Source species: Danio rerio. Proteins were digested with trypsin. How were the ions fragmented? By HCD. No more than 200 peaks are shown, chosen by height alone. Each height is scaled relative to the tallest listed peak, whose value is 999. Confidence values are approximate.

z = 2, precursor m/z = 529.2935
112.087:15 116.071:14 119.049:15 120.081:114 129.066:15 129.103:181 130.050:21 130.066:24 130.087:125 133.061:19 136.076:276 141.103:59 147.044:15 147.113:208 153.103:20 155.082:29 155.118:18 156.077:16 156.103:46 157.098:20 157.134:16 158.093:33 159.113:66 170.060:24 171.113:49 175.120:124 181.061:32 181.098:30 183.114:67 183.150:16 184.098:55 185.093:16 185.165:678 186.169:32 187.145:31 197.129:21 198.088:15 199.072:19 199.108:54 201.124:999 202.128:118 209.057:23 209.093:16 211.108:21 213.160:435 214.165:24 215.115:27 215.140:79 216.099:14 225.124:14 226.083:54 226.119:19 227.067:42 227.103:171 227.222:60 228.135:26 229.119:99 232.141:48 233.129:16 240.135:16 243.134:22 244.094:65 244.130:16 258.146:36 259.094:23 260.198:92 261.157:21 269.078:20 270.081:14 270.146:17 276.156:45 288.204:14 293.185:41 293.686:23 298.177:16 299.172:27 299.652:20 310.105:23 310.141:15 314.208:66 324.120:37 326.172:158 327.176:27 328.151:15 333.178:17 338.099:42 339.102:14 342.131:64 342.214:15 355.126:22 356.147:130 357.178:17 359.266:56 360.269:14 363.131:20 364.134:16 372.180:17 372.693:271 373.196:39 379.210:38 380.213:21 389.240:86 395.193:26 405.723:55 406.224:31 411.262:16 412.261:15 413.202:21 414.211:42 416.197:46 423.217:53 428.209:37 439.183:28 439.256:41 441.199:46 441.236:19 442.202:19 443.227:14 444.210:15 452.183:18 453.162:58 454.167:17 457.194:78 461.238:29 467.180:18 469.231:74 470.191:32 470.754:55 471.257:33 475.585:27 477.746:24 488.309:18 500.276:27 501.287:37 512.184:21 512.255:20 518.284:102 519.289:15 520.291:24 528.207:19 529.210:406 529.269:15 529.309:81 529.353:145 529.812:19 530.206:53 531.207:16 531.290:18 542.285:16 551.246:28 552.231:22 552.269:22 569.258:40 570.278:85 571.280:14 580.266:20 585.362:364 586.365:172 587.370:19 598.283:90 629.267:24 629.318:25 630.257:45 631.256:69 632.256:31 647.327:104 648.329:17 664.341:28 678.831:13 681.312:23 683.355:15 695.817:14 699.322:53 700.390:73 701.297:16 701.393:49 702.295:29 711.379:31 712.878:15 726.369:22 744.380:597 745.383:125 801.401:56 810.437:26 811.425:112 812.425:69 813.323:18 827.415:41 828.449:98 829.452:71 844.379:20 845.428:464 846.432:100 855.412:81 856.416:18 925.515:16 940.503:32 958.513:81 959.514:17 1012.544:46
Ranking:
1. VLTPEELEK (prob. 99%)
Mods: none; Elemental formula: C47H80N10O17; Precursor mass error: +2.0 ppm; Protein's organism: Danio rerio; Neutral mass: 1056.572 Da; Stretches of unproven order: none
Peak identities: 185.165 [a2], 744.380 [y6], 845.428 [y7], 213.160 [b2], 372.693 [y6^2+], 147.113 [y1], 129.103 [y1-H2O], 356.147 [int. PEE], 130.087 [y1-NH3], 745.383 [y6 M+1], 647.327 [y5], 518.284 [y4], 846.432 [y7 M+1], 389.240 [y3], 958.513 [y8], 457.194 [int. TPEE], 469.231 [int. PEEL], 314.208 [b3], 470.754 [y8-H2O^2+], 423.217 [y7^2+], 276.156 [y2], 414.211 [y7-H2O^2+], 827.415 [y7-H2O], 373.196 [y6^2+ M+1], 258.146 [y2-H2O], 471.257 [y8-H2O^2+ M+1], 186.169 [a2 M+1], 940.503 [y8-H2O], 500.276 [y4-H2O], 629.318 [y5-H2O], 520.291 [prec-H2O^2+], 214.165 [b2 M+1], 726.369 [y6-H2O], 441.236 [int. LTPE], 959.514 [y8 M+1], 372.180 [int. EEL], 648.329 [y5 M+1], 411.262 [b4], 310.141 [int. TPE-H2O], 519.289 [y4 M+1], 328.151 [int. TPE]